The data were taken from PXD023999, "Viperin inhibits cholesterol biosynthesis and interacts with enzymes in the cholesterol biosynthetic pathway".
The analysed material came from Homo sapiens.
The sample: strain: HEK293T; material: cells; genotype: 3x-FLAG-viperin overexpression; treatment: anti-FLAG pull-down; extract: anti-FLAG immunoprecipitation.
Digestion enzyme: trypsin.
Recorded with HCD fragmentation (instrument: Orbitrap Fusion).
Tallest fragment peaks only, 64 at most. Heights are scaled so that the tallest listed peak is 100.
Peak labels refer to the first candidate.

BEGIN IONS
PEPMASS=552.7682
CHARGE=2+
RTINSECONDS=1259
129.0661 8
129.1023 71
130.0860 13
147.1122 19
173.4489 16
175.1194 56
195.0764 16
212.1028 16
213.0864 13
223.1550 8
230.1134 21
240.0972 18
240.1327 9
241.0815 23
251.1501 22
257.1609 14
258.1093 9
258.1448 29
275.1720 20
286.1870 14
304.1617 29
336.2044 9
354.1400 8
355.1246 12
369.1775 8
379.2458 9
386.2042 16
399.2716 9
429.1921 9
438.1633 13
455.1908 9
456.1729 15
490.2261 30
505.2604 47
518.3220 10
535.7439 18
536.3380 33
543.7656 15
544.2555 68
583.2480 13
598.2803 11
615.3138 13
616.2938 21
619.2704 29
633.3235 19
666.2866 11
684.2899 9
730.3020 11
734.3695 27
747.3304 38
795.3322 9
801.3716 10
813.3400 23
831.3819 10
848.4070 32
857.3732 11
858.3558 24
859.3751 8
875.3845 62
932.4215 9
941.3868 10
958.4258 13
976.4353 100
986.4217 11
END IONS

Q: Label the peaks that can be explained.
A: {"y1": 175.1194, "y2": 304.1617, "y4": 490.2261, "y5": 619.2704, "y6": 747.3304, "y7": 875.3845, "y8": 976.4353, "b5": 615.3138, "b7": 801.3716, "y6-NH3": 730.3020, "y7-H2O": 857.3732, "y7-NH3": 858.3558, "y7-H2O²⁺": 429.1921, "y8-H2O": 958.4258, "b5-NH3": 598.2803, "prec-H2O²⁺": 543.7656, "prec-NH3²⁺": 544.2555, "int(TQ-H2O)": 212.1028, "int(TQ)": 230.1134}

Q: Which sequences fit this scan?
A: KTQQEGEER - very high, 99%
Likely co-fragmented peptide: QENTQTEQK (2+, m/z 553.26): y1 147.1122, b2 258.1093, y2 275.1720, y4 505.2604, y5 633.3235, y6 734.3695, y7 848.4070